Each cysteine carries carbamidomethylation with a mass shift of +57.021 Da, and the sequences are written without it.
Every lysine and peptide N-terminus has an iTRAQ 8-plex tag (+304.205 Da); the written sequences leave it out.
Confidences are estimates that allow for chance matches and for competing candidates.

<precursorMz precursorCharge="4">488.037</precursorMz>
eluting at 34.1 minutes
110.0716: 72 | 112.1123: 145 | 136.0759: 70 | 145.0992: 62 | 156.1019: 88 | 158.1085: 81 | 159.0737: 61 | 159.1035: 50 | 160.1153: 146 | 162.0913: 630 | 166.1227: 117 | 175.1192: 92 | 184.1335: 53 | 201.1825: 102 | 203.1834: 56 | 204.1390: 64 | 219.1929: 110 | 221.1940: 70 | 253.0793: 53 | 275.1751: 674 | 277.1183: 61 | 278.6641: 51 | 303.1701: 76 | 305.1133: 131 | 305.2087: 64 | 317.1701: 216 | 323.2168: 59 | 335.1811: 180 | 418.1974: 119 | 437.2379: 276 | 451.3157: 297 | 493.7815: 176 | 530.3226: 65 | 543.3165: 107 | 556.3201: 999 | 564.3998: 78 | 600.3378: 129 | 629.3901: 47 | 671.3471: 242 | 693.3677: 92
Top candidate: ARPEDIVNADLK
Reliability: 99%
Modified residues: only the fixed ones
Molecular formula: C71[13C]14H145N23[15N]2O26
Monoisotopic mass: 1948.1203 Da
Explained intensity: 19%
Bond coverage: 6 of 11
Precursor neutral mass: 1948.119 Da
Order taken from the database: A1-D5, A9-D10
Marked peaks: 437.2379 b5^2+, 451.3157 y1, 493.7815 b6^2+, 530.3226 y7-NH3^2+, 543.3165 b7^2+, 564.3998 y2, 600.3378 b8^2+, 693.3677 b10^2+

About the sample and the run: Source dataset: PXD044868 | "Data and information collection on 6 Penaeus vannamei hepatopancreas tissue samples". Source species: Penaeus vannamei. Experimental condition: material: hepatopancreas; treatment: white spot syndrome virus infection; time: 12 h post infection. Enzymatic digestion was performed using trypsin. Acquisition instrument: Q Exactive HF.